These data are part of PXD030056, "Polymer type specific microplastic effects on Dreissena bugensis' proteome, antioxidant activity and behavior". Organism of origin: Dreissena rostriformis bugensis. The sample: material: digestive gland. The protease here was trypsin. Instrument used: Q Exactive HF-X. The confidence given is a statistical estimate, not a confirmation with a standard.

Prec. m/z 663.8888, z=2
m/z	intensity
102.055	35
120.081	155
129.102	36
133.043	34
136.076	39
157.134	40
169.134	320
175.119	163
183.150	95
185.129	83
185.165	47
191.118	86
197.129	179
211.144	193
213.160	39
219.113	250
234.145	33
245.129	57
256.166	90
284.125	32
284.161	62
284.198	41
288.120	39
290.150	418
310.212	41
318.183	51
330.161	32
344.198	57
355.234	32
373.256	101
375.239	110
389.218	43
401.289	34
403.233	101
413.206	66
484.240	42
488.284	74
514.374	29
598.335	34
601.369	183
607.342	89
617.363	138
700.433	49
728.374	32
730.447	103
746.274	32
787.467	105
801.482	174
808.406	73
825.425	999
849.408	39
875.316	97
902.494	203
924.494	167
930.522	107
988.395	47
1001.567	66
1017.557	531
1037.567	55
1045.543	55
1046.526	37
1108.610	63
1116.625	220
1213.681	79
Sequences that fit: {"IPVSEAISEILR": "90%"}
Chemical formula: C59H103N15O19; Calculated monoisotopic mass: 1325.7555 Da; Error: +5.7 ppm; Share of listed intensity explained: 30%; Protein: Guanine nucleotide-binding protein subunit gamma (DPMN_000919, A0A9D4RSB3)
Marked peaks: y(9) = 1017.557 | y(10) = 1116.625 | b(2) = 211.144 | y(7) = 801.482 | y(1) = 175.119 | y(5) = 617.363 | y(8) = 930.522 | y(6) = 730.447 | a(2) = 183.150 | y(11)^2+ = 607.342 | y(11) = 1213.681 | internal PVS = 284.161 | internal PVSEA = 484.240 | b(3) = 310.212 | internal SEA = 288.120 | imm. E = 102.055 | y(11)-H2O^2+ = 598.335 | y(3) = 401.289